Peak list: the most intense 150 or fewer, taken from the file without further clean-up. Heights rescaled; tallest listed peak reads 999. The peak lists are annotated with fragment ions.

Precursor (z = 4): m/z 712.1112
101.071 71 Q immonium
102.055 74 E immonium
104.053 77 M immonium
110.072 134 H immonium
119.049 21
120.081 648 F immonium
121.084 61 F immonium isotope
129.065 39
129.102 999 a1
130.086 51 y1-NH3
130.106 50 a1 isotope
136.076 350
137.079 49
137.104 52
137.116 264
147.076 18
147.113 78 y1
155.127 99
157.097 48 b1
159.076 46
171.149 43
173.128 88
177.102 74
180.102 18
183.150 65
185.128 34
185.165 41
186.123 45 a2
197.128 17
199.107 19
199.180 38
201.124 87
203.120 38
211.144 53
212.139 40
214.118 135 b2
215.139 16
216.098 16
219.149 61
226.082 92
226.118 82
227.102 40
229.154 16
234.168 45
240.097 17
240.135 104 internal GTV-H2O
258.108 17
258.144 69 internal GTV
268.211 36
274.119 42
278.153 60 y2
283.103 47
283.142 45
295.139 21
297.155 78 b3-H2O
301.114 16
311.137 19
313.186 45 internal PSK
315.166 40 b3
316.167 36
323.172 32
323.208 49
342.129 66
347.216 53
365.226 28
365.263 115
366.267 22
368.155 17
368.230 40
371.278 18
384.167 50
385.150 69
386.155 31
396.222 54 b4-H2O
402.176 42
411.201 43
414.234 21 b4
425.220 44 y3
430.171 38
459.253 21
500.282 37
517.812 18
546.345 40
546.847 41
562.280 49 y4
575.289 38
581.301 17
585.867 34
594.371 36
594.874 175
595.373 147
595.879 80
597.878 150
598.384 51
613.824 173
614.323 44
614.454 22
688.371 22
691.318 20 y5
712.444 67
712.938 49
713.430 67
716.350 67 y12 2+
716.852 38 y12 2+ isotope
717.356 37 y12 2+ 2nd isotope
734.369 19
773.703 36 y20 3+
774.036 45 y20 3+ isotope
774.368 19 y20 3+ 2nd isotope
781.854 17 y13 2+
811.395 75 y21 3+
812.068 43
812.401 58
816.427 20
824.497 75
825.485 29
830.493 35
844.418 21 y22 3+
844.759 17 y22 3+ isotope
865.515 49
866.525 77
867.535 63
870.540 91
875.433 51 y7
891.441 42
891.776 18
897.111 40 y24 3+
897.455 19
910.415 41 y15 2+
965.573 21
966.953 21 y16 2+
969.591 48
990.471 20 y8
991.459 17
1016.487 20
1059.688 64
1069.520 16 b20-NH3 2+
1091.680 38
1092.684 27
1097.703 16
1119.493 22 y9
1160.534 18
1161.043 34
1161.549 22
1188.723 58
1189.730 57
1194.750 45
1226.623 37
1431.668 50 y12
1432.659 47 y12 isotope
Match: [Carbamidomethyl]-VGTVIGSNKLEQMPSKEDAIEHFMK
Reliability: 0.80
Observed mass: 2844.416 Da

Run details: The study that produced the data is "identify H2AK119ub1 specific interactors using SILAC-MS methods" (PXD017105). organism=Homo sapiens. The study seeks nuclear proteins that bind specifically to nucleosomes carrying H2A lysine 119 monoubiquitination. Immobilised unmodified H2A or H2AK119ub1 mononucleosomes were incubated with SILAC light or heavy 293T nuclear extracts, and the pull-downs were combined and analysed in forward and label-swapped reverse experiments, each in duplicate. Conditions of this sample: strain: HEK293T; material: nuclear extract pull-down; extract: mononucleosome pull-down, in-gel digest; bait: H2AK119ub1 mononucleosome and unmodified H2A mononucleosome mixed. The proteins were cleaved with trypsin. MS/MS on Q Exactive, fragmentation by HCD.